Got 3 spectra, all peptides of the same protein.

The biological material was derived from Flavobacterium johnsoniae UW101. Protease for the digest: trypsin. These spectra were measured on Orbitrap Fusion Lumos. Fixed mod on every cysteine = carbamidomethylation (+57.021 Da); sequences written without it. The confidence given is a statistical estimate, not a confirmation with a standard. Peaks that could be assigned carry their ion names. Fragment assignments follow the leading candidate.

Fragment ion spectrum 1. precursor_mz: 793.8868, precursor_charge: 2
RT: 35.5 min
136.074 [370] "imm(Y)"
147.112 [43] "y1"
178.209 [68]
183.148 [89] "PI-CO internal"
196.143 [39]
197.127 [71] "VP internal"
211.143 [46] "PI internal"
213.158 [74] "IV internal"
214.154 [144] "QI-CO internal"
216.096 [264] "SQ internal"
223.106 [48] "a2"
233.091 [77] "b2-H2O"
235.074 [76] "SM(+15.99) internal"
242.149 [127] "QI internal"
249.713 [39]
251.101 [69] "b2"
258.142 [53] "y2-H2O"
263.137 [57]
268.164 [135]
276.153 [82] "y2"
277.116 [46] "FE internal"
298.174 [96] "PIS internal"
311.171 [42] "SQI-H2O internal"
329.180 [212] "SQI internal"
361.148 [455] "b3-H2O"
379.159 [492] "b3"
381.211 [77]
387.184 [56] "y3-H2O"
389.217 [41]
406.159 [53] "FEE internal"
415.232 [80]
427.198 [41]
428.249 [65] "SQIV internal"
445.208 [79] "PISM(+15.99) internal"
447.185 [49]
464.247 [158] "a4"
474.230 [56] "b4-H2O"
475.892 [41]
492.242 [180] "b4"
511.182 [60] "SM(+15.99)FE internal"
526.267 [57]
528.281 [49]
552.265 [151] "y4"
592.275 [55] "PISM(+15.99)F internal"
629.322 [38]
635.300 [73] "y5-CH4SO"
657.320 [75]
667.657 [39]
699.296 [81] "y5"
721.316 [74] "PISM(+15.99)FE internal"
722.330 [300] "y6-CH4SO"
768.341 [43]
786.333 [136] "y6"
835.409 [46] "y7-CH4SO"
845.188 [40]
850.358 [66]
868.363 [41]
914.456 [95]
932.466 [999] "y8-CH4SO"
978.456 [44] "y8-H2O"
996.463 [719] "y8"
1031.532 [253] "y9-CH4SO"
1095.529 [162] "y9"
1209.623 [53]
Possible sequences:
* YSQIVPISM(+15.99)FEEK: 0.99

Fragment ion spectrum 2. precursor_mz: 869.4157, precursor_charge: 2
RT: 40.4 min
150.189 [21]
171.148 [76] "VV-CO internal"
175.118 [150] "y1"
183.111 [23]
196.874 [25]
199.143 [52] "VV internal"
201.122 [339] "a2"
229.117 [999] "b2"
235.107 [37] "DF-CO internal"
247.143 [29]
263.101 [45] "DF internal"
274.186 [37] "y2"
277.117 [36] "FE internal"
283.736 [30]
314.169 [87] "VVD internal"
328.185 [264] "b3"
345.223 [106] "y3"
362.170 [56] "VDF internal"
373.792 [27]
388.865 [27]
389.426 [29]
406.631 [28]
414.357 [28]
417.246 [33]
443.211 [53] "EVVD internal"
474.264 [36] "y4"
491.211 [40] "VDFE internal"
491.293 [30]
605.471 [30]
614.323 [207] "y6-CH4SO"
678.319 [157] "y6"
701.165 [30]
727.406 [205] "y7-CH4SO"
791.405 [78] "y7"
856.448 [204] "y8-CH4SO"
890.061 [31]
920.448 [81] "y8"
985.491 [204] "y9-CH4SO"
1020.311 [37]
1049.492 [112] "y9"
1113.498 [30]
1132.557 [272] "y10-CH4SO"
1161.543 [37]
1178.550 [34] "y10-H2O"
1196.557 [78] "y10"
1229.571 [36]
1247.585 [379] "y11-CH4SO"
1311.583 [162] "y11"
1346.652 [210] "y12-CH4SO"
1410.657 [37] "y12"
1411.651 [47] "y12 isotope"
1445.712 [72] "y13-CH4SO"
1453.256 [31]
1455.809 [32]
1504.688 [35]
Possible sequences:
* VEVVDFEELGM(+15.99)EAVR: 0.99

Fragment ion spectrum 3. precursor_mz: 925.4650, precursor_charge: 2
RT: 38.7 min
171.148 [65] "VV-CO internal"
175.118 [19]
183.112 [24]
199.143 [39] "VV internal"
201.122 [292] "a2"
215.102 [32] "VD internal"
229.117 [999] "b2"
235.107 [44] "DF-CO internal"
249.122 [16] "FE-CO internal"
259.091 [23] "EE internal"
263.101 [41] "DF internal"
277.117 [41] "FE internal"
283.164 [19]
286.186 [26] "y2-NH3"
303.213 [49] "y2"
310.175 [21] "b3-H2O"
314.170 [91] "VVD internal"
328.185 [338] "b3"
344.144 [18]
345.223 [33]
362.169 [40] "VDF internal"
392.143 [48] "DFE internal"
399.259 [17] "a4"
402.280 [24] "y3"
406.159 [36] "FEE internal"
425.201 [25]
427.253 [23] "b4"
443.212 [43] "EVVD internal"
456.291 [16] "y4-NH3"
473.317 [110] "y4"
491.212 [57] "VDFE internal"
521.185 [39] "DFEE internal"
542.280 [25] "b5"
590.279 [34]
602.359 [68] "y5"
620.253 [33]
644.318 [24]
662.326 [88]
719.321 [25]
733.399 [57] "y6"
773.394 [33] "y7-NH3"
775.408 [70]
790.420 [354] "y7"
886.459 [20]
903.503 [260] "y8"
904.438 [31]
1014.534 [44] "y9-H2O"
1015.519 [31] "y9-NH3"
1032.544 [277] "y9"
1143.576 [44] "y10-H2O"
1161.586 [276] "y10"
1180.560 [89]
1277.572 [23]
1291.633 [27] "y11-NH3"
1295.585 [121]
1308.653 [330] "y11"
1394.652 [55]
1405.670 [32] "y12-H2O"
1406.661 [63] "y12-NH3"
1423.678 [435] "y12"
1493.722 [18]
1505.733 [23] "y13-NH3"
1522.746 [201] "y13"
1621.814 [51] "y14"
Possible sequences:
* VEVVDFEELGMEAVRK: 0.99

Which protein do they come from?
Fumarate hydratase class I (Fjoh_0881, A5FLK6).

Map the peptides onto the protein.
YSQIVPISMFEEK (144-156), VEVVDFEELGMEAVR (496-510), VEVVDFEELGMEAVRK (496-511).

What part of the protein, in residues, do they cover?
Coverage: 29 of 534 residues, 5%.